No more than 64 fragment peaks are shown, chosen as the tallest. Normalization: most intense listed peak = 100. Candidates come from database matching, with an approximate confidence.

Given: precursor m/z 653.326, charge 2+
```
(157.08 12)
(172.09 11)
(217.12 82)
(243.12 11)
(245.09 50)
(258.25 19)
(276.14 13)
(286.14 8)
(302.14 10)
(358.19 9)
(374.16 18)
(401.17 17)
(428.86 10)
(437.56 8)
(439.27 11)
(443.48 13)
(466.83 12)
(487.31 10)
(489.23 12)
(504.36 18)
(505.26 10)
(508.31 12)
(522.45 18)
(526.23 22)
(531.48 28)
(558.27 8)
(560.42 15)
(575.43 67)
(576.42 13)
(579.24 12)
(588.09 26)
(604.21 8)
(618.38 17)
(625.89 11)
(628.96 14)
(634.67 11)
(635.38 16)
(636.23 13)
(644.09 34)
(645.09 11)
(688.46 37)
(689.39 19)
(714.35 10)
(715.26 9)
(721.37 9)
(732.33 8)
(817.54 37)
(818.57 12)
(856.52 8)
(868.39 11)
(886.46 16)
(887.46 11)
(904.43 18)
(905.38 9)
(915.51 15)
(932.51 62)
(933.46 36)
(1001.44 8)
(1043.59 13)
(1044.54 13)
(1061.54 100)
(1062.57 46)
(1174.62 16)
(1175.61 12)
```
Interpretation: MLEDEIANSRK, 99%
Molecular formula: C53H92N16O20S | Matched intensity: 63% | Bonds covered: 7 of 10 | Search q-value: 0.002 | Observed mass: 1304.637 Da
Labelled peaks:
* 217.12 = a2
* 245.09 = b2
* 374.16 = b3
* 466.83 = y8++
* 487.31 = y4-NH3
* 489.23 = b4
* 504.36 = y4
* 531.48 = y9++
* 575.43 = y5
* 576.42 = y5 M+1
* 588.09 = y10++
* 618.38 = b5
* 644.09 = p-H2O++
* 688.46 = y6
* 689.39 = y6 M+1
* 817.54 = y7
* 818.57 = y7 M+1
* 915.51 = y8-NH3
* 932.51 = y8
* 933.46 = y8 M+1
* 1043.59 = y9-H2O
* 1061.54 = y9
* 1062.57 = y9 M+1
* 1174.62 = y10
* 1175.61 = y10 M+1

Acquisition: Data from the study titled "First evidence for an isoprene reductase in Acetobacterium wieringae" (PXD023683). The sample: organism: enrichment culture (Acetobacterium wieringae and Comamonas sp.); material: cells; medium: H2/bicarbonate minimal medium; treatment: no isoprene; time: 10 days. Digestion of the proteins employed trypsin. Acquired on Orbitrap Fusion Lumos with HCD. Fragment m/z values are accurate only to about 0.5.